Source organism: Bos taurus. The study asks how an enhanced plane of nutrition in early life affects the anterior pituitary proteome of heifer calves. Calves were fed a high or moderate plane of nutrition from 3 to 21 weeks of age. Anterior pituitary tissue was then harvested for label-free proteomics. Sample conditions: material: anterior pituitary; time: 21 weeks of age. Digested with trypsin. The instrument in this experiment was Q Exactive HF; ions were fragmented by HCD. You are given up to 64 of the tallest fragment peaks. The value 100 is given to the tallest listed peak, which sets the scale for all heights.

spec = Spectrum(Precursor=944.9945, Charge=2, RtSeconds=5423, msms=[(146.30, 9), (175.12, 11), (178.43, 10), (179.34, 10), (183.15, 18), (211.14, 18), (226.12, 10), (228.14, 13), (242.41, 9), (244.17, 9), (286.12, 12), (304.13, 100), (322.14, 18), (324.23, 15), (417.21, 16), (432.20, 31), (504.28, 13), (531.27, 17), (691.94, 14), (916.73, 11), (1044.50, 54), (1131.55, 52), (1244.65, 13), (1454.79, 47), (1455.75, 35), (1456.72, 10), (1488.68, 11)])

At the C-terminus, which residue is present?
It is arginine (R).

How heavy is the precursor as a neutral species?
Take the m/z, subtract 1.00728, multiply what remains by 2, and you get 1887.974 Da.

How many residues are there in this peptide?
It has 17 residues.

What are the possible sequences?
FSSLPLLSPSLTDVPC(cam)R (confidence 99%)

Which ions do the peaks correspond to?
[(304.13, "b3-18"), (1044.50, "y9"), (1131.55, "y10"), (1454.79, "y13"), (432.20, "y3"), (211.14, "LP internal"), (183.15, "LP-28 internal"), (322.14, "b3"), (531.27, "y4"), (417.21, "b4-18"), (324.23, "LPL internal"), (1244.65, "y11"), (175.12, "y1")]

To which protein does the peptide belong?
Glycogen debranching enzyme (AGL, A0AAA9SJD1), residues 1053 to 1069.

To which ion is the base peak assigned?
mz=304.13; ion=b3-18; description=the first 3 residues (FSS), charge 1+ after loss of water